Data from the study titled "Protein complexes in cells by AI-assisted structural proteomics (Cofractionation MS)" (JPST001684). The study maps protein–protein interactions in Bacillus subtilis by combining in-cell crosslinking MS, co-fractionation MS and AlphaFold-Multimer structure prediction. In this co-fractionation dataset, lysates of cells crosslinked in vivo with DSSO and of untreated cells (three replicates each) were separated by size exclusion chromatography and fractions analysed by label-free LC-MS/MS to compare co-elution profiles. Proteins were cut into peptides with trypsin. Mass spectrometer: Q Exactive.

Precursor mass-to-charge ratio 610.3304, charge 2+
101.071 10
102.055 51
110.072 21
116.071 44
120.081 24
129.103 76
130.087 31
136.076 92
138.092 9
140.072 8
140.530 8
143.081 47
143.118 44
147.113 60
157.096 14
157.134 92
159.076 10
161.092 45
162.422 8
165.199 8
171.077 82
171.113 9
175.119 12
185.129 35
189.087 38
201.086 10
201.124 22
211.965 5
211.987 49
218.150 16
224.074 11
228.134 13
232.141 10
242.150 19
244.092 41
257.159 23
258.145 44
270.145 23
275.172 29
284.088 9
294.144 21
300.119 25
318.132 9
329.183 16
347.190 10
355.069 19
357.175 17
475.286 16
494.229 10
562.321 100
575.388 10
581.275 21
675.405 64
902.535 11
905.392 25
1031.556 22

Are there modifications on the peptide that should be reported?
Nope.

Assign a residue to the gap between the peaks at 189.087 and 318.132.
Taking the difference yields 129.045, in agreement with glutamate (E), residue mass 129.043.

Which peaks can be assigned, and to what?
147.113 y1+ +K
275.172 y2+ +Q
475.286 y4+ +SI
562.321 y5+ +S
675.405 y6+ +I
902.535 y8+ +NL
189.087 b2+ +ST
318.132 b3+ +E
129.103 y1-H2O+
130.087 y1-NH3+
257.159 y2-H2O+
258.145 y2-NH3+
171.077 b2-H2O+
300.119 b3-H2O+
161.092 a2+
329.183 internal SIQ
357.175 internal ENL
101.071 immonium Q
102.055 immonium E

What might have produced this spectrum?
{"STENLISSIQK": "99%"}

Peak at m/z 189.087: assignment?
m/z 189.087 is identified as b2+, representing the first 2 residues (ST), charge 1+.

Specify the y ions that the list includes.
y1, y2, y4, y5, y6 and y8.

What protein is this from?
DNA ligase (ligA, O31498), residues 487 to 497.